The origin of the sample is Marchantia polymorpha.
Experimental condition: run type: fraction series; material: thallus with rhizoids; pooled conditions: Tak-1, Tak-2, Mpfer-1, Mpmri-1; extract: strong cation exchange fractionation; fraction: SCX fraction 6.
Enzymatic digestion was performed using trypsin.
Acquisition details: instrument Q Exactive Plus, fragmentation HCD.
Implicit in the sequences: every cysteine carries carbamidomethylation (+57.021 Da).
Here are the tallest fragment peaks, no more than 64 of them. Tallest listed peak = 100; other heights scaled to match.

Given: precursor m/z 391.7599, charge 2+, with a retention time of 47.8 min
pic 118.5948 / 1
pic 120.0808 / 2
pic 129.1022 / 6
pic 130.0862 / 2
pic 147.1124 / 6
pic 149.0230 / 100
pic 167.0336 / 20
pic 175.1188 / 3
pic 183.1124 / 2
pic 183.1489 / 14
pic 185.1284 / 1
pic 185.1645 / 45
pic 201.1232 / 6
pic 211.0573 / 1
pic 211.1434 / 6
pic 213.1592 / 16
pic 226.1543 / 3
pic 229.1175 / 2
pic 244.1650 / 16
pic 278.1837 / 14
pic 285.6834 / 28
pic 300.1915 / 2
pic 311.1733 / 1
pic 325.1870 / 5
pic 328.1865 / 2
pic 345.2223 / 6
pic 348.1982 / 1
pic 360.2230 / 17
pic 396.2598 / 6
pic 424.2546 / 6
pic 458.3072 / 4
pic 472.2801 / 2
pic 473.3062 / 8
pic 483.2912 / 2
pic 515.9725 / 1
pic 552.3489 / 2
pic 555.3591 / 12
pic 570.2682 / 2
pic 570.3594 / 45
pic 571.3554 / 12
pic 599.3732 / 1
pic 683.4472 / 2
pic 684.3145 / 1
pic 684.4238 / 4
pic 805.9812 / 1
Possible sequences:
1. VLPIGGVK [confident]
Modifications: none; Elemental formula: C37H67N9O9; Calculated monoisotopic mass: 781.5062 Da; Explained intensity: 42%; Bonds covered: 5 of 7; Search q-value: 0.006; Residues the ladder does not order: G5-V7
Peak labels:
129.10 y1-H2O
130.09 y1-NH3
147.11 y1
185.16 a2
213.16 b2
285.68 y6++
325.19 int(PIGG)
360.22 y4
424.25 int(PIGGV)
473.31 y5
570.36 y6
683.45 y7